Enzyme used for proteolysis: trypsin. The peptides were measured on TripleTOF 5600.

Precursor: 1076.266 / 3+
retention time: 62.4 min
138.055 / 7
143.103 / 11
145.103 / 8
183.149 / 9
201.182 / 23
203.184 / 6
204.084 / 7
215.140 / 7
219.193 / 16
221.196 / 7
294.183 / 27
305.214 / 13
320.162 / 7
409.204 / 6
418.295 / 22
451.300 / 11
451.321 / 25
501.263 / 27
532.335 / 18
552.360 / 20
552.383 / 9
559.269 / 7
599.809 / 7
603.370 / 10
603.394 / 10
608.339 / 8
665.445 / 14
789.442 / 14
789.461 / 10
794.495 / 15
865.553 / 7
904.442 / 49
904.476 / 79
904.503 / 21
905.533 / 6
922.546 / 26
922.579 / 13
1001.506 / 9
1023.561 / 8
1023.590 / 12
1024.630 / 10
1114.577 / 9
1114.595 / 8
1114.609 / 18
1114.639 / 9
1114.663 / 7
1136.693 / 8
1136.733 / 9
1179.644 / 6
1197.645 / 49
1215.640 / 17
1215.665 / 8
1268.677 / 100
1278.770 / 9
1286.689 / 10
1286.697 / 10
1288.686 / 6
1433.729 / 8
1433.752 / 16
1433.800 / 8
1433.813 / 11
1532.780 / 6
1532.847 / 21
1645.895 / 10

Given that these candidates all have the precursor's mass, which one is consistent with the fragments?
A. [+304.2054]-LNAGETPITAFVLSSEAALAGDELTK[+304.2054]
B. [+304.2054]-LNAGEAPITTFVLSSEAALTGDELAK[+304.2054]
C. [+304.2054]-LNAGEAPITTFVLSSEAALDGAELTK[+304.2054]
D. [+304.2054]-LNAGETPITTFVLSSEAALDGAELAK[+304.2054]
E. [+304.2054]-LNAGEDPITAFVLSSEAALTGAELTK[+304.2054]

The answer is E. b and y ion matches: 9 for A, 6 for B, 10 for C, 5 for D and 20 for E.

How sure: confident, 99%
Ion assignments: intact tag (305.21); int(TAF) (320.16); b1+ (418.30); y1+ (451.32); b2+ (532.34); y2+ (552.36); b3+ (603.37); y3+ (665.45); b5+ (789.44); y4+ (794.50); b6+ (904.48); y6-NH3+ (905.53); y6+ (922.55); b7+ (1001.51); y7+ (1023.59); b8+ (1114.61); y8+ (1136.69); b9-H2O+ (1197.65); b9+ (1215.64); b10-H2O+ (1268.68); y10+ (1278.77); b10+ (1286.69); b11+ (1433.75); b12+ (1532.85); b13+ (1645.90)